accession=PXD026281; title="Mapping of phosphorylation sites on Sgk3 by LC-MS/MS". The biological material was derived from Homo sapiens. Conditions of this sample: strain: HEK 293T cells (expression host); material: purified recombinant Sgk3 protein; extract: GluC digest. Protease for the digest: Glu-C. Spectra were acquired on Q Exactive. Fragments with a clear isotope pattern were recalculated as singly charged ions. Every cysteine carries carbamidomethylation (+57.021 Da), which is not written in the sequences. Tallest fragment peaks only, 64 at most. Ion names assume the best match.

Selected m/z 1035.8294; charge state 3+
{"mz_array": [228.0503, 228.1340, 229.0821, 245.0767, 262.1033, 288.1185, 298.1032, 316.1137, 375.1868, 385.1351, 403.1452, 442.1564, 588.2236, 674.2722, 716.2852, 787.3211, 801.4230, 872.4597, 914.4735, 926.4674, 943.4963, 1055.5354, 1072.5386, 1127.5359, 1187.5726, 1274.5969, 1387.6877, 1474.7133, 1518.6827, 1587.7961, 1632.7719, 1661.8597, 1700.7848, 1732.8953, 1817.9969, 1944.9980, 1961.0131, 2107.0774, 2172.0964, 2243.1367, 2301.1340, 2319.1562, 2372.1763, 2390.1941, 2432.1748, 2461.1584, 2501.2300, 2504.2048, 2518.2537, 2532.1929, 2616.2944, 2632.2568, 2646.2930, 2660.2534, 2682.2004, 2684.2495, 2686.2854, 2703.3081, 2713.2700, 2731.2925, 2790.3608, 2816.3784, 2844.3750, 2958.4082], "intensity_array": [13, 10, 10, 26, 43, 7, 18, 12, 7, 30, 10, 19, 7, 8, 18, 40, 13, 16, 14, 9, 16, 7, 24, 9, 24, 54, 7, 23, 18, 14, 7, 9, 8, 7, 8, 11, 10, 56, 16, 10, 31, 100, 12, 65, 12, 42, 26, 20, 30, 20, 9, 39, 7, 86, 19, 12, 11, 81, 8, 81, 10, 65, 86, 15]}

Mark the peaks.
262.10 is y2 | 375.19 is y3 | 801.42 is y7 | 872.46 is y8 | 943.50 is y9 | 1072.54 is y10 | 1187.57 is y11 | 1274.60 is y12 | 1387.69 is y13 | 1474.71 is y14 | 1587.80 is y15 | 2107.08 is y19 | 2319.16 is y21 | 2390.19 is y22 | 2518.25 is y23 | 2646.29 is y24 | 2790.36 is y26 | 229.08 is b2 | 316.11 is b3 | 403.15 is b4 | 588.22 is b6 | 716.29 is b7 | 787.32 is b8 | 1518.68 is b14 | 2461.16 is b23 | 2532.19 is b24 | 2660.25 is b25 | 2731.29 is b26 | 2844.38 is b27 | 2958.41 is b28 | 245.08 is y2-17 | 926.47 is y9-17 | 2301.13 is y21-18 | 2372.18 is y22-18 | 2501.23 is y23-17 | 2686.29 is y25-17 | 298.10 is b3-18 | 385.14 is b4-18 | 442.16 is b5-18 | 1700.78 is b16-18 | 2713.27 is b26-18 | 288.12 is a3 | 2504.20 is a24 | 2632.26 is a25 | 2703.31 is a26 | 2816.38 is a27 | 228.13 is internal-LN

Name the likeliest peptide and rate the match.
1) (+42.01)-ADSSGQQAPDYRSILSISDEAARAQALNE (confidence 99%)

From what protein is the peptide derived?
Isoform 3 of Cysteine--tRNA ligase, cytoplasmic (CARS1, P49589-3), residues 2 to 30.